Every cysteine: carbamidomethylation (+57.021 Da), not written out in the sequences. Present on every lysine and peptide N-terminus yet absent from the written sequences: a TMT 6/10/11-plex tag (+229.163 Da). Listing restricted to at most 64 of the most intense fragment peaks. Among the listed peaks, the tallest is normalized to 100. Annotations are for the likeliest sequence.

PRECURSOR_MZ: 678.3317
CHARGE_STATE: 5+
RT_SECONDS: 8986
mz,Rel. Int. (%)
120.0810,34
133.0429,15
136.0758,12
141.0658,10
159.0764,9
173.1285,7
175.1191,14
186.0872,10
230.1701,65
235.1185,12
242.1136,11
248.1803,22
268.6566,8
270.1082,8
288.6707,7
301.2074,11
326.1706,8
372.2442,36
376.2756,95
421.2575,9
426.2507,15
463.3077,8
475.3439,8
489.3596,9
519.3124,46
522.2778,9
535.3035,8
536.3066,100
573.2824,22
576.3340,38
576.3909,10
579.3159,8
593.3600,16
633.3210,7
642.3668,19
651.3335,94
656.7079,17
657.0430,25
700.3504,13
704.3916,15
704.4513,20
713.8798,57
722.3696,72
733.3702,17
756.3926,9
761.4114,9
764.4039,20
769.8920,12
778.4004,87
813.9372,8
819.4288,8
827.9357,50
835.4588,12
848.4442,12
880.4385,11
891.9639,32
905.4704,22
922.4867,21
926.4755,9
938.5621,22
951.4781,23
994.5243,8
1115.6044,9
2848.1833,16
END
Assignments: 536.3066 [y2], 376.2756 [y1], 651.3335 [y3], 722.3696 [y4], 230.1701 [intact tag], 519.3124 [b3], 576.3340 [b4], 372.2442 [b2], 120.0810 [F immonium], 905.4704 [b8], 922.4867 [y6], 704.3916 [b5], 133.0429 [C(cam) immonium], 848.4442 [b7], 835.4588 [y5], 242.1136 [int(SGP)], 301.2074 [b1], 141.0658 [int(TG-H2O)], 186.0872 [int(GQ)], 1115.6044 [b10], 761.4114 [b6], 159.0764 [int(TG)], 268.6566 [y2²⁺], 326.1706 [y3²⁺], 633.3210 [y3-H2O]
Peptide call: AAFGQGSGPIM(ox)LDEVQCTGTEASLADCK 99%
Mods: oxidation on M11
Elemental formula: C136[13C]8H233N35[15N]2O50S3
Explained intensity: 53%
Bond coverage: 15 of 27
Organism: Homo sapiens
Neutral mass: 3386.622 Da

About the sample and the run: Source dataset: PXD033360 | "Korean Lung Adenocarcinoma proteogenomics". Material from Homo sapiens was analysed. Sample details: material: lung tissue; clinical group: never-smoker lung adenocarcinoma without EGFR or ALK alteration; extract: tryptic peptides, high-pH reversed-phase fraction, global proteome; fraction: 13. Digested with trypsin. Measured on Q Exactive (HCD).